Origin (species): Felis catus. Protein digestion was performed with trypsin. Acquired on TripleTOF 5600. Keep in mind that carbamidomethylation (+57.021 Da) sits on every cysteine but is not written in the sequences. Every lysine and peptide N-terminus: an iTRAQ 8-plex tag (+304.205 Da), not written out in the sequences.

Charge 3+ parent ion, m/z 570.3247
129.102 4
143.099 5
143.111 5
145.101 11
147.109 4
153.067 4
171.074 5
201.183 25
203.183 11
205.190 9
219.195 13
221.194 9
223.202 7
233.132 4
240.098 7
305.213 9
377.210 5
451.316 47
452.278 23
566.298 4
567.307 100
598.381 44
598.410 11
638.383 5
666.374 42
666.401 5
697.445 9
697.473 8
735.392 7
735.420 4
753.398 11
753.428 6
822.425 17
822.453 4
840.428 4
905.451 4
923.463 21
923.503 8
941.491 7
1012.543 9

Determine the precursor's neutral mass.
1707.952 Da, from (m/z − 1.00728) × 3.

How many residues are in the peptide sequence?
The peptide has 10 residues.

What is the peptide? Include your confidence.
1) FDVSSTAVFK, probability 0.99

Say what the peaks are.
y1	451.316
y2	598.381
y3	697.445
b1	452.278
b2	567.307
b3	666.374
b4	753.398
b5	840.428
b6	941.491
b7	1012.543
b4-H2O	735.392
b5-H2O	822.425
b6-H2O	923.463
a3	638.383
whole tag	305.213

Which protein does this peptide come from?
PH domain-containing protein (NIBAN2, A0ABI7ZUD5), residues 456 to 465.

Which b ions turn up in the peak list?
b1, b2, b3, b4, b5, b6 and b7.